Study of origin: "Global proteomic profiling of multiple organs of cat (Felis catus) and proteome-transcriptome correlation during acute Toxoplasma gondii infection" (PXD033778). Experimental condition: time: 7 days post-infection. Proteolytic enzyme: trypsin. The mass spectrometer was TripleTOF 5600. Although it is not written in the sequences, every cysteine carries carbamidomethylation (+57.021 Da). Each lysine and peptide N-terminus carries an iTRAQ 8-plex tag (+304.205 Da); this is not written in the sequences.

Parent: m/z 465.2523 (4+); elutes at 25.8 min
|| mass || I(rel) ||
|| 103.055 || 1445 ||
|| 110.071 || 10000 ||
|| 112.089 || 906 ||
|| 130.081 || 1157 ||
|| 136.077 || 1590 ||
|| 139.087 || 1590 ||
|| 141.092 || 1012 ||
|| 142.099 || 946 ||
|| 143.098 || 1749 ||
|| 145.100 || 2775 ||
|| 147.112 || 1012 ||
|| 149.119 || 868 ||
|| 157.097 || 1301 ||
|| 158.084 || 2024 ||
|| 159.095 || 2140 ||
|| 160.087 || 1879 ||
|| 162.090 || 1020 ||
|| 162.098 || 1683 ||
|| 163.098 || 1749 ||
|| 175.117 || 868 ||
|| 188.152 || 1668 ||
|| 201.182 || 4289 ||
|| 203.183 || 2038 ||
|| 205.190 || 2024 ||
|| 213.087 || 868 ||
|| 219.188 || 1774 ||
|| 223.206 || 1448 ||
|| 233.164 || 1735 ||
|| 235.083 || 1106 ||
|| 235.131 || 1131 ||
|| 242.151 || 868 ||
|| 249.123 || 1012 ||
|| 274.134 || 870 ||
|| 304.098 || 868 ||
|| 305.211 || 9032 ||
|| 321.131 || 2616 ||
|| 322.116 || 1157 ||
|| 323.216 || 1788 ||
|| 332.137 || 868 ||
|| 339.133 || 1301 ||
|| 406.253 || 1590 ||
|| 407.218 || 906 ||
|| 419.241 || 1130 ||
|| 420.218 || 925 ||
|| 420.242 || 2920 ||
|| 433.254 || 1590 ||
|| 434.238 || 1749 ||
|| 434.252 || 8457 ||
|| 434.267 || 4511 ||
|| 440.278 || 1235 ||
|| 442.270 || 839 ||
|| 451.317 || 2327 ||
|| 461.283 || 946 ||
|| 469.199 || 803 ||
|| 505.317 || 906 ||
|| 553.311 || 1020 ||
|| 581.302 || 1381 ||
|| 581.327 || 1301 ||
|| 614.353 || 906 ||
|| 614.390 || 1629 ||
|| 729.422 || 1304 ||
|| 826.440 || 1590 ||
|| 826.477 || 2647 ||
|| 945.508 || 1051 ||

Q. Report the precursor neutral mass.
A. 1856.980 Da, calculated as (m/z − 1.00728) × 4.

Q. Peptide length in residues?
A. Its length is 10 residues.

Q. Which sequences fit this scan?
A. EFISNHPDYK (very high)

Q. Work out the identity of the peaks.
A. 110.071 (H immonium); 434.252 (b1+); 826.477 (y4+); 451.317 (y1+); 614.390 (y2+); 136.077 (Y immonium); 406.253 (a1+); 729.422 (y3+); 581.327 (b2+); 945.508 (y5-H2O+)

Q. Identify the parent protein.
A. Glutamate--cysteine ligase (GCLC, A0ABI7ZAQ6), residues 585 to 594.

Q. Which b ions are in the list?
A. b1 and b2.

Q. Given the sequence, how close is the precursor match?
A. Error in ppm: -4.4 (calculated m/z 465.2543).